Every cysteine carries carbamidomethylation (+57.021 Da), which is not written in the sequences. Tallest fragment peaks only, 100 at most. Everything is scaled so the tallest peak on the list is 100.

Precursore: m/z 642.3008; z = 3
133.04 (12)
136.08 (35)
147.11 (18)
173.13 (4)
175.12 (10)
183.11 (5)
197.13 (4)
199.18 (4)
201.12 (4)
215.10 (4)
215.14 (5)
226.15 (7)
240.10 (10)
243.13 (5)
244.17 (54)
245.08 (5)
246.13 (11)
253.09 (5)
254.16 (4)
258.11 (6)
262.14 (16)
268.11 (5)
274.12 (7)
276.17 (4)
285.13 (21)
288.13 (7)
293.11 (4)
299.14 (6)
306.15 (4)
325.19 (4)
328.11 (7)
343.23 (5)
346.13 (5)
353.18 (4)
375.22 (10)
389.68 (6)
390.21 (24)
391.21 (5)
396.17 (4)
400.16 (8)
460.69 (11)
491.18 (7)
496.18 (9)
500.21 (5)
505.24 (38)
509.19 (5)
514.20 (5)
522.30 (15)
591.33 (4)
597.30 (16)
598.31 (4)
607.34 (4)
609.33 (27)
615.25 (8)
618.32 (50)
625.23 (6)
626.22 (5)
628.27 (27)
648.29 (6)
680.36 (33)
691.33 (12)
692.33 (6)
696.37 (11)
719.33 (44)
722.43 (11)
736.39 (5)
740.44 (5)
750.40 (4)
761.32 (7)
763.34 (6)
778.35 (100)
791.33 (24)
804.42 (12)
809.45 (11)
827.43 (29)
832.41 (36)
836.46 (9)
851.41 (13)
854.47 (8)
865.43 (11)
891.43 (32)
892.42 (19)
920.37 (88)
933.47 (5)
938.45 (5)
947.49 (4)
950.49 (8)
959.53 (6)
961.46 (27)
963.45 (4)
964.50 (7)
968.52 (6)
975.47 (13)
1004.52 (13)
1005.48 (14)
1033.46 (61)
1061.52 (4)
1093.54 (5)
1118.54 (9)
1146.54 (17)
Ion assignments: none
Call: none found

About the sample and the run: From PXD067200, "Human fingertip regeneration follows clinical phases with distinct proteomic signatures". The sample under study is from Homo sapiens. Recorded for this sample: material: wound fluid; clinical group: fingertip amputation wound; treatment: silicone finger cap. Protease for the digest: trypsin. The spectra were recorded on Q Exactive HF.